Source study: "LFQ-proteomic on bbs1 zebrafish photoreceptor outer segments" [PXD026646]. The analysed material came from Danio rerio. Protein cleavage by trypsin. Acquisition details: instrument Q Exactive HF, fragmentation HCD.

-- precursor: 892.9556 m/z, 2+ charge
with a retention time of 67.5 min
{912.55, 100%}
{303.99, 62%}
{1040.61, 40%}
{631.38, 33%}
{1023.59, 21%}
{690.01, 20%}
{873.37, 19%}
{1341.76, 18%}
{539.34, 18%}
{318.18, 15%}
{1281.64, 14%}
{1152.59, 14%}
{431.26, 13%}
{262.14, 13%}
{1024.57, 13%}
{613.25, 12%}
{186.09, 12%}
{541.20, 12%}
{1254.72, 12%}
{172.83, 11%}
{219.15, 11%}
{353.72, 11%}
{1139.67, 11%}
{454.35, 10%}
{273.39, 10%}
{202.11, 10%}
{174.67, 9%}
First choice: ANEESDVQPAISLIGNK
ID confidence: firm
Formula: C75H125N21O29; Calculated monoisotopic mass: 1783.8952 Da; Precursor error: +0.8 ppm; Bond coverage: 9 of 16; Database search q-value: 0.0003; Organism: Danio rerio; Neutral mass: 1783.897 Da; Order not shown by the fragments: A1-N2, P9-I11, S12-L13, G15-K17
Assignments: 186.09: b2, 318.18: y3, 431.26: y4, 631.38: y6, 873.37: b8, 912.55: y9, 1023.59: y10-NH3, 1040.61: y10, 1139.67: y11, 1254.72: y12, 1341.76: y13